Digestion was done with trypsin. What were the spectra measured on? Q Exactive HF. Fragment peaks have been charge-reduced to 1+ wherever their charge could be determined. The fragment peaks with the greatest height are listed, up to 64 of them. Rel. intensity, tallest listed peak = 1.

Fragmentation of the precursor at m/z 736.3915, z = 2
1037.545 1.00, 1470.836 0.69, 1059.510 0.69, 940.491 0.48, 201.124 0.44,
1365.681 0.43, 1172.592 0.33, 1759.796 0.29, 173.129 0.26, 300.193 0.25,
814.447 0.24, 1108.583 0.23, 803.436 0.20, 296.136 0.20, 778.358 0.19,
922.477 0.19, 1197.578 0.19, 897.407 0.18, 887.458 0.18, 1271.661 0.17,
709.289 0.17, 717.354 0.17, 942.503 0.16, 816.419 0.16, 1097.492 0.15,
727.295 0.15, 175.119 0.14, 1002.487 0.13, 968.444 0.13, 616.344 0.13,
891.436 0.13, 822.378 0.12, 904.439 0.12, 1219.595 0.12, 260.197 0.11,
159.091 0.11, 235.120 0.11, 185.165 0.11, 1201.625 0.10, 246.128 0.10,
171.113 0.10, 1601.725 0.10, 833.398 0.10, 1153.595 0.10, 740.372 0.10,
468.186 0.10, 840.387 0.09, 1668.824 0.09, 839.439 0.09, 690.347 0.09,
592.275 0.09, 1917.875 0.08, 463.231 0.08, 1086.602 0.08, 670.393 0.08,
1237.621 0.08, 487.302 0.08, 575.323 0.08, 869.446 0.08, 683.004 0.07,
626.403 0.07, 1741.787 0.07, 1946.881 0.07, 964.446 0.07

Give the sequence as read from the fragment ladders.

The neutral mass is 1470.768 Da for the 2+ precursor at m/z 736.3915.

With water plus a proton (19.018) as the starting point, the y ladder from the C-terminus reads:
y1 175.119: +156.101 = R
y(n) 487.302: +312.183 = a mass that would fit R + R
y(n) 717.354: +230.052 = a mass that would fit D + D
y(n) 816.419: +99.065 = V
y(n) 887.458: +71.039 = A
y(n) 1002.487: +115.029 = D
y(n) 1059.510: +57.023 = G
y(n) 1172.592: +113.082 = L/I
y(n) 1271.661: +99.069 = V
Step from the final y ion to the whole peptide (MH+): 200.11 = a mass that would fit L/I + S, or T + V

Beginning at a proton (1.007), read the b ions from the N-terminus:
b2 201.124: +200.117 = a mass that would fit L/I + S, or T + V
b3 300.193: +99.069 = V

Partial sequence: [200.117 Da]VLGDAV[230.052 Da][312.183 Da]R. Mass does not tell L from I, so L stands for either.

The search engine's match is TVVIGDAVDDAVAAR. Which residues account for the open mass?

200.117 = TV (calculated 200.116)
230.052 = DD (calculated 230.054)
312.183 = AVAA (calculated 312.180)
Its calculated mass is 1470.768 Da, and the precursor gives 1470.768.

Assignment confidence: 99%
Identified fragments:
1059.51  y11
201.12  b2
1172.59  y12
173.13  a2
300.19  b3
887.46  y9
1271.66  y13
717.35  y7
816.42  y8
175.12  y1
1002.49  y10
487.30  y5
869.45  y9-H2O